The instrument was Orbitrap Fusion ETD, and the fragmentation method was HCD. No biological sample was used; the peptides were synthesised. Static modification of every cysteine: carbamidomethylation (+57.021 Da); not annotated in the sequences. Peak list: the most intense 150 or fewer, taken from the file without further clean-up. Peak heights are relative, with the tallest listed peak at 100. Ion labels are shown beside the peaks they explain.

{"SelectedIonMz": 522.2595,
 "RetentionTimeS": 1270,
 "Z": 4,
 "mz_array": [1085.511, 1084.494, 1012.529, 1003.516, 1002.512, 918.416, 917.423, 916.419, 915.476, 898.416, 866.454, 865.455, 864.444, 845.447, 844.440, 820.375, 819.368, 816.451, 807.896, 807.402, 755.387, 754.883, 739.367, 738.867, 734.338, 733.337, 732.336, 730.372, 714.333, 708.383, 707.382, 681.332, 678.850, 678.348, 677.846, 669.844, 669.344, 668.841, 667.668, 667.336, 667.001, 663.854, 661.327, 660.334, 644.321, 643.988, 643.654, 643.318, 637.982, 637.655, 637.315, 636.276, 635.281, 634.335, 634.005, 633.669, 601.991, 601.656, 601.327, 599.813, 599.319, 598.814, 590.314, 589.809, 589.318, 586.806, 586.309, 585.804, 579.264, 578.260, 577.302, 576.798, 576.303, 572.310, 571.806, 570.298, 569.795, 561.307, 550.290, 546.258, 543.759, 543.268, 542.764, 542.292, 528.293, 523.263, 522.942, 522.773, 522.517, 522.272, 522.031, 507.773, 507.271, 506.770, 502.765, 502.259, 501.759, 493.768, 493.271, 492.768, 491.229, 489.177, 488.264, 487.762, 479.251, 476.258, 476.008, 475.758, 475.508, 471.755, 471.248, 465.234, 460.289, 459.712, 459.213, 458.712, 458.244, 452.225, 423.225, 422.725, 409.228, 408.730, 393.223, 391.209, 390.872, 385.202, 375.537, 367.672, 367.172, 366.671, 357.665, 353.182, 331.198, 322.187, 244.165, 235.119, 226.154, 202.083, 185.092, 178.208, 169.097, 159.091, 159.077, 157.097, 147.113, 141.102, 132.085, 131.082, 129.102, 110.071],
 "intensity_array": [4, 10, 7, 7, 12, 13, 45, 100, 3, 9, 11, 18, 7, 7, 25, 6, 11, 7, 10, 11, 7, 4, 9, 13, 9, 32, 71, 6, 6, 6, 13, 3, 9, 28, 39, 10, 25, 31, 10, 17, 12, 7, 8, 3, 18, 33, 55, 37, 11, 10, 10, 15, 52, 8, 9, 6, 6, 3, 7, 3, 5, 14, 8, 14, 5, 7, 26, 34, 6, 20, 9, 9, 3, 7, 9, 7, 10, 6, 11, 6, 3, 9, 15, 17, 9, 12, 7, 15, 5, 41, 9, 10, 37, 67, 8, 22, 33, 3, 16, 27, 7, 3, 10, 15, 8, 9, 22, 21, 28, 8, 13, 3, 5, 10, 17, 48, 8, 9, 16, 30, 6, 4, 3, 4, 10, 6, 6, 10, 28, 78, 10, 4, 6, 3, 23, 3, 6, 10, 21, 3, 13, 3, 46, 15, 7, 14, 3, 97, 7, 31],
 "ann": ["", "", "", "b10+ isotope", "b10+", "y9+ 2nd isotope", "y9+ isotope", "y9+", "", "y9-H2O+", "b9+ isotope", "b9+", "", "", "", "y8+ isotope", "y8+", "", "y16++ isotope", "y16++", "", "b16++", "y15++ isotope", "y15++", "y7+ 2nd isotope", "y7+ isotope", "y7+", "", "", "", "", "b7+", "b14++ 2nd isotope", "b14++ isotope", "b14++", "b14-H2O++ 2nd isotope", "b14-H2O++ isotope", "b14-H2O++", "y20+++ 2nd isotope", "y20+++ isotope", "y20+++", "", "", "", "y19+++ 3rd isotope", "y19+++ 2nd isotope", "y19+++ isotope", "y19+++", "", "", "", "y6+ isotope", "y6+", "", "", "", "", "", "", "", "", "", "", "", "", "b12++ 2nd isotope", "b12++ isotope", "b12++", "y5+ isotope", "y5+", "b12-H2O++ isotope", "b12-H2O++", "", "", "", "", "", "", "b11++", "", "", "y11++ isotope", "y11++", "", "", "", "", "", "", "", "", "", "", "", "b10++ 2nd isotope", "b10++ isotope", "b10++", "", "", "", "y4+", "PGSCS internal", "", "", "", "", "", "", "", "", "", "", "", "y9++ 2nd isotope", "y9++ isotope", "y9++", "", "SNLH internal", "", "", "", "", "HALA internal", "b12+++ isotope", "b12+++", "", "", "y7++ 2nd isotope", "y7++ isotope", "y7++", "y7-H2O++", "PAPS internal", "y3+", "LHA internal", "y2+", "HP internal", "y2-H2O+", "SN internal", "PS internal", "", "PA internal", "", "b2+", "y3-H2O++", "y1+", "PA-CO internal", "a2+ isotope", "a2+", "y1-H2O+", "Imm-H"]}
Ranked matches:
1. SASNLHALAHPAPSPGSCSPK, probability 0.99
Modified residues: only the fixed ones
Elemental formula: C88H140N28O29S
Monoisotopic mass: 2085.0062 Da
Explained intensity: 66%
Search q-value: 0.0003
Observed mass: 2085.009 Da
Peptide ends: one end was not made by the enzyme